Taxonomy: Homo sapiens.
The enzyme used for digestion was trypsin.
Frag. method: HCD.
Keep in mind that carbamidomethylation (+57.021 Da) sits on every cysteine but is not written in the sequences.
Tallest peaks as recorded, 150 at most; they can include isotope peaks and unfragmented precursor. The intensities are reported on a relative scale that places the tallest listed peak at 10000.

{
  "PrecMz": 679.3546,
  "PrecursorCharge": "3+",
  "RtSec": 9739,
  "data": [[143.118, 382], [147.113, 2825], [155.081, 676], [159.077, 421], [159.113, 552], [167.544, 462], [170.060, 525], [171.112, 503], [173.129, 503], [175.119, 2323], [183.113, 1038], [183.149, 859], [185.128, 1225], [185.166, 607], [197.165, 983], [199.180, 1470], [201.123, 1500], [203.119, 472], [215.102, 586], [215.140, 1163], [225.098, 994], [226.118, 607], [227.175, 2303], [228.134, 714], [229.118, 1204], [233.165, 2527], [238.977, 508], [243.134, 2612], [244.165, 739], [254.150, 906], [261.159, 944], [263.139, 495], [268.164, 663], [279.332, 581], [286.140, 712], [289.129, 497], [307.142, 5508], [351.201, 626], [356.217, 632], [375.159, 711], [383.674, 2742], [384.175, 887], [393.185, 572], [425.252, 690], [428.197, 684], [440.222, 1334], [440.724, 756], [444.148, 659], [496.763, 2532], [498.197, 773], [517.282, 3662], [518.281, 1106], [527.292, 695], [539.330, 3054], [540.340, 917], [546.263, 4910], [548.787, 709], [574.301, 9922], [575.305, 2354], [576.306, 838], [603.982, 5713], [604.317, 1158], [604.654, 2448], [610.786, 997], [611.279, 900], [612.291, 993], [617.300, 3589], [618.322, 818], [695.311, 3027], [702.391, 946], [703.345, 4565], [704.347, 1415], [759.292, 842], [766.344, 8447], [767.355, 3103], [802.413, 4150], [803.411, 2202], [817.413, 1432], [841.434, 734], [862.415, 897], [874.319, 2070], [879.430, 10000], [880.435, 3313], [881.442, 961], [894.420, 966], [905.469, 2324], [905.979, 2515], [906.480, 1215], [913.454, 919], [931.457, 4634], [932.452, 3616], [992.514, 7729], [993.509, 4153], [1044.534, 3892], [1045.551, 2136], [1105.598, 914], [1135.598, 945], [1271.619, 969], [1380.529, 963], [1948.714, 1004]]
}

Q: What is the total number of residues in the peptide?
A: 18 residues long.

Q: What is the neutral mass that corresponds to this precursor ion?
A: It is 2035.042 Da, since (m/z − 1.00728) × 3 gives that value.

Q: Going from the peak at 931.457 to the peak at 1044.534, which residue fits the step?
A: The gap comes to 113.077. The residue that fits is leucine or isoleucine (L/I), residue mass 113.084.

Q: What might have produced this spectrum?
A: SHQDLNALLLEVEGPLCK
ID confidence: 0.99

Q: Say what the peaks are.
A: 147.113 [y1], 307.142 [y2], 517.282 [y4], 574.301 [y5], 703.345 [y6], 802.413 [y7], 931.457 [y8], 1044.534 [y9], 604.654 [y16^3+], 225.098 [b2], 695.311 [b6], 766.344 [b7], 383.674 [b7^2+], 879.430 [b8], 440.222 [b8^2+], 992.514 [b9], 496.763 [b9^2+], 1105.598 [b10], 913.454 [y8-H2O], 375.159 [b7-NH3^2+], 862.415 [b8-NH3], 155.081 [int. GP], 185.128 [int. AL], 199.180 [int. LL-CO], 201.123 [int. DL-CO], 215.140 [int. LE-CO], 227.175 [int. LL], 228.134 [int. LN], 229.118 [int. DL], 243.134 [int. LE], 268.164 [int. GPL], 286.140 [int. VEG], 356.217 [int. LLE], 428.197 [int. GPLC], 384.175 [b7^2+ isotope], 440.724 [b8^2+ isotope], 518.281 [y4 isotope], 575.305 [y5 isotope], 576.306 [y5 2nd isotope], 704.347 [y6 isotope], 803.411 [y7 isotope], 880.435 [b8 isotope], 881.442 [b8 2nd isotope]